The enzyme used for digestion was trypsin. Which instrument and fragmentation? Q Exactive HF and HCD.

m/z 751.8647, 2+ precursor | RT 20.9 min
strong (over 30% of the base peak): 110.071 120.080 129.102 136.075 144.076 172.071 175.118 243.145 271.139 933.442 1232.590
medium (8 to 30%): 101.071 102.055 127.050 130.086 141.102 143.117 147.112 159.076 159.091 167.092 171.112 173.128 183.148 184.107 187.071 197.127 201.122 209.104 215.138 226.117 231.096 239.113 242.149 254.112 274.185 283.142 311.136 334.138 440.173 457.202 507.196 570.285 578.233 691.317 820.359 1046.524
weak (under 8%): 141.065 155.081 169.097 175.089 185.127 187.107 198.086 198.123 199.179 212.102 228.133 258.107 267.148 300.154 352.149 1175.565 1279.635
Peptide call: (cam)-NVGEIIELAGC(cam)DR (moderate)
Ion assignments: 102.055 [E immonium], 144.076 [a1], 159.076 [int. GE-CO], 172.071 [b1], 175.118 [y1], 185.127 [int. LA], 187.071 [int. GE], 242.149 [int. LAG], 243.145 [a2], 254.112 [b2-NH3], 271.139 [b2], 300.154 [int. GEI], 311.136 [b3-NH3], 440.173 [b4-NH3], 457.202 [b4], 507.196 [y4], 570.285 [b5], 578.233 [y5], 691.317 [y6], 820.359 [y7], 933.442 [y8], 1046.524 [y9], 1175.565 [y10], 1232.590 [y11]